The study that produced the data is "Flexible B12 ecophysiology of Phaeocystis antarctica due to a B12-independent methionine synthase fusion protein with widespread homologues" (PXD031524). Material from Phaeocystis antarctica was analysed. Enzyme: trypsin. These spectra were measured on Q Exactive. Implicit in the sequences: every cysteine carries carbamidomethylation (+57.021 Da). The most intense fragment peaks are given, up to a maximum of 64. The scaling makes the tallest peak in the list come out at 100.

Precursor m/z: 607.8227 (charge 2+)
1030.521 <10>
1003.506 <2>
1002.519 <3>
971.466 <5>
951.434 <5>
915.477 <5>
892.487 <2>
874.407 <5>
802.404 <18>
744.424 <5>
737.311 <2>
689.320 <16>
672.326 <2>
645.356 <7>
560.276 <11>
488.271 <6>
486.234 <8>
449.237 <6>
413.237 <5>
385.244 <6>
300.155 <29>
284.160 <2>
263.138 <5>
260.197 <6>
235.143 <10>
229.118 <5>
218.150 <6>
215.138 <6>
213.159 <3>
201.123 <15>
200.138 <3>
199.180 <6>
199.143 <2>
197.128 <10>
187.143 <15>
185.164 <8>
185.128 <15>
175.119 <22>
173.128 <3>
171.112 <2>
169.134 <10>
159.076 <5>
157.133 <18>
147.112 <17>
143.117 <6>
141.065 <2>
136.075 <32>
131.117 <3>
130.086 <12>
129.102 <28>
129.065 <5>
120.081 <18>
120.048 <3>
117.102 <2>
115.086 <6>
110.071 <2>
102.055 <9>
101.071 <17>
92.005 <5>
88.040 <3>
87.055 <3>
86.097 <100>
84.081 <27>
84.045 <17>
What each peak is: 84.045 [imm. E-H2O] | 86.097 [imm. L/I] | 87.055 [imm. N] | 88.040 [imm. D] | 102.055 [imm. E] | 157.133 [a2] | 175.119 [y1] | 185.128 [b2] | 300.155 [b3] | 385.244 [a4] | 413.237 [b4] | 560.276 [y5] | 689.320 [y6] | 802.404 [y7] | 1030.521 [y9]
Plausible peptides: {"IADIIEANAER": "near certain"}
Theoretical neutral mass: 1213.6303 Da
Precursor mass error: +0.5 ppm
From protein: Aldehyde dehydrogenase domain-containing protein (PANT1444_LOCUS3514, A0A6T7PQX6)
Position in protein: 121-131
Protein's organism: Phaeocystis antarctica
Neutral mass: 1213.631 Da